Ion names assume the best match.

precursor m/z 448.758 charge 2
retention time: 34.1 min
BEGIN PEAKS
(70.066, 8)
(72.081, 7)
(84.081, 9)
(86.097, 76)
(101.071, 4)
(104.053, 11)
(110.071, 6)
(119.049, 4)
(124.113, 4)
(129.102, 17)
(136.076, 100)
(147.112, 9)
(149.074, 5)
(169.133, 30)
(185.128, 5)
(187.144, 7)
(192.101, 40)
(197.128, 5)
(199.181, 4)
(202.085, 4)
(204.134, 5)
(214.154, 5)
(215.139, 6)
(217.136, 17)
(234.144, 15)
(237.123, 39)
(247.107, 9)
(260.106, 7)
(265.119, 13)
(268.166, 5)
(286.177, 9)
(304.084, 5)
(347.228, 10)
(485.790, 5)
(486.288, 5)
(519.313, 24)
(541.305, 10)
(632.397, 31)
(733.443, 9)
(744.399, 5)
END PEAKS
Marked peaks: immonium K-NH3 84.081; immonium L/I 86.097; y1-H2O 129.102; immonium Y 136.076; y1 147.112; internal-IA 185.128; internal-TI-CO 187.144; internal-TI-H2O 197.128; internal-TI 215.139; y2 234.144; a2 237.123; b2-H2O 247.107; b2 265.119; internal-TIA-H2O 268.166; internal-TIA 286.177; y3 347.228; y5 519.313; y6 632.397; y7 733.443
Best candidate: YTIATLSK
Confidence: almost certain
Competing matches: n/a
Formula: C41H69N9O13
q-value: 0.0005
Observed mass: 895.501 Da
Order not fixed by the main ion series: A4-T5

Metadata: Origin (species): Maribacter sp. MAR_2009_72. Enzyme used for proteolysis: trypsin. Fragmentation by HCD; spectra measured on Q Exactive HF.